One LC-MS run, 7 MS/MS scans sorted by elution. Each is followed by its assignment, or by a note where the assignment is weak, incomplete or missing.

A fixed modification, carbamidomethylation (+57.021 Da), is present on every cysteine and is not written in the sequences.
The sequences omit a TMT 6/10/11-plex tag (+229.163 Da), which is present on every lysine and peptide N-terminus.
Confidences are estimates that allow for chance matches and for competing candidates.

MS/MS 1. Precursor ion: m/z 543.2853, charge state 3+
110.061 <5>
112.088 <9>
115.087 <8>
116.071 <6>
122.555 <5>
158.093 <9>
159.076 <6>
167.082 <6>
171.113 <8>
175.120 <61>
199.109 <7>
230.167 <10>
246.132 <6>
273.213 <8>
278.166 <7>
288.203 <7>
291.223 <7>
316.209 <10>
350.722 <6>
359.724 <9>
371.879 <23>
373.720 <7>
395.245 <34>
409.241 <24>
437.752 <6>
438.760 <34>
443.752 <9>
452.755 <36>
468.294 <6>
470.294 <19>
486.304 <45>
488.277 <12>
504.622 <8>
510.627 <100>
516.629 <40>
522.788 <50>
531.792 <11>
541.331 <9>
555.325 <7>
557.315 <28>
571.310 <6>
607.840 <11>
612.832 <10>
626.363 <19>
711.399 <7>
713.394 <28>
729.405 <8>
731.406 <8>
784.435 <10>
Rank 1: RTATSASAS(+79.97)PTLR
Posterior probability: 99%
Calculated monoisotopic mass: 1626.8293 Da | Mass error: +2.9 ppm
Identified fragments:
510.627 → precursor-H3PO4+++
175.120 → y1
522.788 → b9-H3PO4++
486.304 → y4
452.755 → b7++
713.394 → y7-H3PO4
409.241 → b6++
626.363 → y6-H3PO4
470.294 → b2-NH3
488.277 → b8++
784.435 → y8-H3PO4
443.752 → b7-H2O++
158.093 → y1-NH3
541.331 → b3-NH3
112.088 → Imm-R-NH3
729.405 → b5-NH3
171.113 → PT-CO internal
555.325 → y5-H3PO4
288.203 → y2
373.720 → b5++
199.109 → PT internal
278.166 → y5-H3PO4++
571.310 → b10-H3PO4++
468.294 → y4-H2O
159.076 → SA internal

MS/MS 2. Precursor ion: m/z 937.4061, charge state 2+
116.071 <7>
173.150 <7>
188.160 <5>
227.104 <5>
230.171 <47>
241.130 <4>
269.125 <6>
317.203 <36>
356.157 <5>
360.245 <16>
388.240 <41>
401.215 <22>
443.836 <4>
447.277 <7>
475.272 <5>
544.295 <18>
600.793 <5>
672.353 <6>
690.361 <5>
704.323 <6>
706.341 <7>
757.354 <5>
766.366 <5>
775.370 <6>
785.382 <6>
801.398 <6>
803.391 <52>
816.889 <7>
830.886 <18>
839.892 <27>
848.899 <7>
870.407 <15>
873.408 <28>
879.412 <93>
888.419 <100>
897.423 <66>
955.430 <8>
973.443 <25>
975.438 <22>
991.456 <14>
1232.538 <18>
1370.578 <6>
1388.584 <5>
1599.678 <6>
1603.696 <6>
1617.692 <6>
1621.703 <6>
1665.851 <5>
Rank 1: SASS(+79.97)GAEGDVSSEREP
Posterior probability: 98%
Calculated monoisotopic mass: 1872.7941 Da | Mass error: +1.9 ppm
Identified fragments:
888.419 → precursor-H3PO4++
803.391 → y7
230.171 → whole tag
388.240 → b2
317.203 → b1
973.443 → b9-H3PO4
975.438 → y9
401.215 → y3
830.886 → b15-H3PO4++
1232.538 → y12
544.295 → b4-H3PO4
360.245 → a2
447.277 → a3
116.071 → y1
801.398 → b7-H3PO4
785.382 → y7-H2O
704.323 → y6
672.353 → b6-H3PO4
475.272 → b3
1388.584 → y14-H3PO4
766.366 → b14-H3PO4++
227.104 → y2-H2O

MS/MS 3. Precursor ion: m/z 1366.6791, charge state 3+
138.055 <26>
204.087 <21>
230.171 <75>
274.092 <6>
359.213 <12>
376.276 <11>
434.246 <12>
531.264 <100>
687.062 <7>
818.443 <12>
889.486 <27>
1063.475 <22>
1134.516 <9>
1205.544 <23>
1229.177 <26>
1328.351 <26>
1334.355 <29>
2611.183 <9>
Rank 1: EGDGSATTDAAPATS(+79.97)PKAEEPSKAGDAPSEEK
Posterior probability: 85%
Other contenders: EGDGSATTDAAPAT(+79.97)SPKAEEPSKAGDAPSEEK (prob. 5%)
Calculated monoisotopic mass: 4097.0137 Da | Mass error: +0.4 ppm
Identified fragments, taking the likeliest candidate:
531.264 → b3
230.171 → whole tag
889.486 → y6
1229.177 → y17++
1205.544 → b11
1063.475 → b9
359.213 → b1
818.443 → y5
376.276 → y1
1134.516 → b10

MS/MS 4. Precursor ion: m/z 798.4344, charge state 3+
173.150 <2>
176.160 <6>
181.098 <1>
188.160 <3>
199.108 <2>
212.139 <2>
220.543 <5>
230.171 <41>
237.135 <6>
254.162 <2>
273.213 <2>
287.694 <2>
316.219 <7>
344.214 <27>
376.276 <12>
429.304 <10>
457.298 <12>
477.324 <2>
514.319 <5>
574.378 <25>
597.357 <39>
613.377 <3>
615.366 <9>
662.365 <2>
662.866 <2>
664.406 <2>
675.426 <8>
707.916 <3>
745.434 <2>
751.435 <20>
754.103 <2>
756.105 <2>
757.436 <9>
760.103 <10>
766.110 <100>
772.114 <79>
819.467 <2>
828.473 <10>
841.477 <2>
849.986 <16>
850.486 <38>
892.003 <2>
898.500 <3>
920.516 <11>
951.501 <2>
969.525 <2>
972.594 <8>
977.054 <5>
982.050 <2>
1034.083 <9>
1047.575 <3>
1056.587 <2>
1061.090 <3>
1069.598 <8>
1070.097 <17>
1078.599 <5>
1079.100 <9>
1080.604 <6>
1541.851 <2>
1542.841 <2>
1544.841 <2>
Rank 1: NLGT(+79.97)PTSSTPRPSITPTK
Posterior probability: 75%
Other contenders: NLGTPTS(+79.97)STPRPSITPTK (prob. 5%); NLGTPTSST(+79.97)PRPSITPTK (prob. 5%); NLGTPT(+79.97)SSTPRPSITPTK (prob. 5%)
Identified fragments, taking the likeliest candidate:
230.171 → whole tag
597.357 → b4-H3PO4
344.214 → b1
574.378 → y3
849.986 → y14++
376.276 → y1
457.298 → b2
429.304 → a2
675.426 → y4
972.594 → y7
316.219 → a1
514.319 → b3
613.377 → y9++
969.525 → b8-H3PO4
841.477 → y14-NH3++
477.324 → y2
662.866 → b11-H3PO4++ isotope
662.365 → b11-H3PO4++
287.694 → y3++

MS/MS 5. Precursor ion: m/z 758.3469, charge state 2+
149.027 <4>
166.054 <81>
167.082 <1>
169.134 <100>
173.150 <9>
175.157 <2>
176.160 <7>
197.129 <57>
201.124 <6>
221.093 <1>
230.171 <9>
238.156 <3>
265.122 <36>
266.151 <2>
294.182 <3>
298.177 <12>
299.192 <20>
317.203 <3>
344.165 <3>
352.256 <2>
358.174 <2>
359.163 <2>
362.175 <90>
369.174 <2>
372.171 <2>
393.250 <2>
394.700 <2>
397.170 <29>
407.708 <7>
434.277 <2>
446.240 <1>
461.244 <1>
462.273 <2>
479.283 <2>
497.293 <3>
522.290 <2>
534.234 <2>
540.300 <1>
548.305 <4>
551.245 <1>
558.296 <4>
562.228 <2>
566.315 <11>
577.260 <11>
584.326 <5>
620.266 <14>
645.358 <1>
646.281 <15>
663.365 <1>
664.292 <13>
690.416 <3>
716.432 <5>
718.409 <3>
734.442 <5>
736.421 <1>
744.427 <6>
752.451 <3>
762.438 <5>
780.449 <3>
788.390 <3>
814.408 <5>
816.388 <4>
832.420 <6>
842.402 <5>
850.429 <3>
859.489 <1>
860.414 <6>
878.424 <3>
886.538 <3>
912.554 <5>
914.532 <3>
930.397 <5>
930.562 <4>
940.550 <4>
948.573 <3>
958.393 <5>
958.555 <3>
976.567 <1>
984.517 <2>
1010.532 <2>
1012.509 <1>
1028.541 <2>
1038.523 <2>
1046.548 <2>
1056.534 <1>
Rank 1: S(+79.97)PTS(+79.97)PVPVPVM(+15.99)
Posterior probability: 95%
Calculated monoisotopic mass: 1514.6696 Da | Mass error: +6.4 ppm
Identified fragments:
362.175 → y3
166.054 → y1
265.122 → y2
397.170 → b1
664.292 → b4-H3PO4
298.177 → y3-CH4SO
577.260 → b3-H2O
230.171 → whole tag
201.124 → y2-CH4SO
860.414 → b6-H3PO4
958.393 → b6
930.397 → a6
558.296 → y5
690.416 → y7-CH4SO
497.293 → b3-H3PO4
294.182 → PVP internal
344.165 → y3-H2O
393.250 → PVPV internal
562.228 → PTS(+79.97)PV internal
369.174 → a1
461.244 → y4
1056.534 → b8-H3PO4

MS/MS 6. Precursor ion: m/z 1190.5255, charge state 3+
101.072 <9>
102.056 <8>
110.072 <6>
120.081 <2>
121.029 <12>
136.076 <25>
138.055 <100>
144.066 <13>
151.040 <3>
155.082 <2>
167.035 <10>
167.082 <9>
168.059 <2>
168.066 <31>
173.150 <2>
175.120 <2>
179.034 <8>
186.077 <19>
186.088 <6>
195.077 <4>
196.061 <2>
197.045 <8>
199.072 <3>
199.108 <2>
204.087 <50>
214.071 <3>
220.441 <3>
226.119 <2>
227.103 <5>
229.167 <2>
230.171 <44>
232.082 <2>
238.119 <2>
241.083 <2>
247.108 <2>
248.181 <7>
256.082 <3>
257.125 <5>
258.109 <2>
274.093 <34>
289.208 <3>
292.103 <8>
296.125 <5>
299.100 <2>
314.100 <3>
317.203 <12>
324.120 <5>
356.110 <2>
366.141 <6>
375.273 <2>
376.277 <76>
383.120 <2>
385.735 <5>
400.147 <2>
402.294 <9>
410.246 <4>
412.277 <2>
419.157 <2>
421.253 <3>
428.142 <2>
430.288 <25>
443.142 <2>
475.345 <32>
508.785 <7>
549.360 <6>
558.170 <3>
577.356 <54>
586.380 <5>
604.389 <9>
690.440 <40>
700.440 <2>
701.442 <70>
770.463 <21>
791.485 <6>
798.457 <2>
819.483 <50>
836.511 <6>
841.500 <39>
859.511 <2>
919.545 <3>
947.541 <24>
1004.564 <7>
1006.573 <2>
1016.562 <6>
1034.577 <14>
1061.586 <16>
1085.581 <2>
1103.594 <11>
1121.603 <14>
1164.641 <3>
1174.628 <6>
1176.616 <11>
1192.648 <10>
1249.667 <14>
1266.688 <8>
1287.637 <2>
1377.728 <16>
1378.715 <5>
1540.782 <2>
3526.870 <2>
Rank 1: SLFLEQSSAGQYTNS(+79.97)DEEDGYAS(+79.97)PEVK
Posterior probability: 55%
Other contenders: SLFLEQSSAGQYT(+79.97)NSDEEDGYAS(+79.97)PEVK (prob. 40%)
Identified fragments, taking the likeliest candidate:
376.277 → y1
701.442 → y4
577.356 → b3
819.483 → b5
230.171 → whole tag
690.440 → b4
841.500 → y6-H3PO4
475.345 → y2
136.076 → Imm-Y
430.288 → b2
947.541 → b6
770.463 → y5-H3PO4
1061.586 → y8-H3PO4
1377.728 → b11
1249.667 → b10
1121.603 → b8
1034.577 → b7
317.203 → b1
1103.594 → b8-H2O
1176.616 → y9-H3PO4
1192.648 → b9
402.294 → a2
101.072 → Imm-Q
604.389 → y3
102.056 → Imm-E
1004.564 → y7-H3PO4
1174.628 → b9-H2O
549.360 → a3
186.088 → GQ internal
1016.562 → b7-H2O
791.485 → a5
257.125 → AGQ internal
385.735 → y5-H3PO4++
586.380 → y3-H2O
227.103 → PE internal
919.545 → a6
421.253 → y6-H3PO4++
289.208 → a1
1540.782 → b12
258.109 → EQ internal
199.108 → PE-CO internal
412.277 → b2-H2O
120.081 → Imm-F

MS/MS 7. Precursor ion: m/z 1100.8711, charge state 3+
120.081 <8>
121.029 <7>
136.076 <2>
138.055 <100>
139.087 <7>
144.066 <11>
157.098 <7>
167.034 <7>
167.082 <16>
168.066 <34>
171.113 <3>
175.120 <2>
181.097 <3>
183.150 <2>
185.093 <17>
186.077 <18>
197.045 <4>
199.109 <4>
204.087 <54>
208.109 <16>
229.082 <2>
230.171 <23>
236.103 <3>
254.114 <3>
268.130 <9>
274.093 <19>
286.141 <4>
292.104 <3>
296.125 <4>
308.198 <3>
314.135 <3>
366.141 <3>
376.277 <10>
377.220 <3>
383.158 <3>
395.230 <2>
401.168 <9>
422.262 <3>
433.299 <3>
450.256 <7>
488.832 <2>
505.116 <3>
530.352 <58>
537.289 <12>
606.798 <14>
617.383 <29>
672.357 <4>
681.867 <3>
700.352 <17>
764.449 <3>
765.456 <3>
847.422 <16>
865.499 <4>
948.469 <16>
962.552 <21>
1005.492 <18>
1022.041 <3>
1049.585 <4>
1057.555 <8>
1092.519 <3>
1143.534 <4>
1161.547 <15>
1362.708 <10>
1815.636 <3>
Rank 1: GYSYFTGSS(+79.97)PPLSPSTPSESPTFSPGK
Posterior probability: 70%
Other contenders: GYSYFTGSSPPLS(+79.97)PSTPSESPTFSPGK (prob. 20%); GYSYFTGSSPPLSPST(+79.97)PSESPTFSPGK (prob. 5%)
Identified fragments, taking the likeliest candidate:
530.352 → y3
617.383 → y4
230.171 → whole tag
962.552 → y7
1005.492 → b7
700.352 → b4
847.422 → b5
948.469 → b6
1161.547 → b9-H3PO4
537.289 → b3
1362.708 → y11
376.277 → y1
401.168 → PSES internal
268.130 → PST-H2O internal
120.081 → Imm-F
450.256 → b2
1049.585 → y8
865.499 → y6
286.141 → PST internal
672.357 → a4
296.125 → PSE-H2O internal
308.198 → PPL internal
681.867 → y11++
433.299 → y2
314.135 → PSE internal
1092.519 → b8
764.449 → y5
422.262 → a2
395.230 → PPLS internal
136.076 → Imm-Y

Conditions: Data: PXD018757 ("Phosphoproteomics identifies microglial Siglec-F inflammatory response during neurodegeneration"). The sample material stems from Mus musculus. Sample details: method: TMT labelled, phosphopeptide enrichment, LC-MS/MS. Peptides were generated by digestion with trypsin. Spectra were acquired by HCD fragmentation.